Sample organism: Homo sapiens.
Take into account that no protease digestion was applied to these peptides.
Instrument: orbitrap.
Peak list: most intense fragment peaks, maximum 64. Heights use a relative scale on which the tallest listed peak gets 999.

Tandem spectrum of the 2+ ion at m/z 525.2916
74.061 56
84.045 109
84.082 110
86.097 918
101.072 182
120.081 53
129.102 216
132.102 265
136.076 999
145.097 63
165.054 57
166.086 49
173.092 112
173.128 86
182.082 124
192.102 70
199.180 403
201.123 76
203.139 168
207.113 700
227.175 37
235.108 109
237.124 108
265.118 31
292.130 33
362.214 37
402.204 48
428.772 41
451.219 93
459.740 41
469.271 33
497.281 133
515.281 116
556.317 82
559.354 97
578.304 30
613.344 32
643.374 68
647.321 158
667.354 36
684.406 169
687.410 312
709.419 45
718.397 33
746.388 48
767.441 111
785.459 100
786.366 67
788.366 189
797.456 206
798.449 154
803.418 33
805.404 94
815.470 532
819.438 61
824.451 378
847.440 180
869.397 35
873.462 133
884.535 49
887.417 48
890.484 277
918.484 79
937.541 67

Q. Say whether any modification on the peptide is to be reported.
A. No, none to report.

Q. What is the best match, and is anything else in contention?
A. AYQQRVTAL [0.99]

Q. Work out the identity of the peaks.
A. imm(T) (74.06); imm(Q-NH3) (84.05); imm(L/I) (86.10); imm(Q) (101.07); y1 (132.10); imm(Y) (136.08); internal-TA-CO (145.10); internal-TA (173.09); internal-VT-CO (173.13); internal-VT (201.12); y2 (203.14); a2 (207.11); b2 (235.11); internal-YQ (292.13); b8(2+) (459.74); y5 (559.35); b5 (647.32); y6 (687.41); a6 (718.40); b6 (746.39); y7-H2O (797.46); y7-NH3 (798.45); y7 (815.47); a7 (819.44); b7 (847.44); a8 (890.48); b8 (918.48)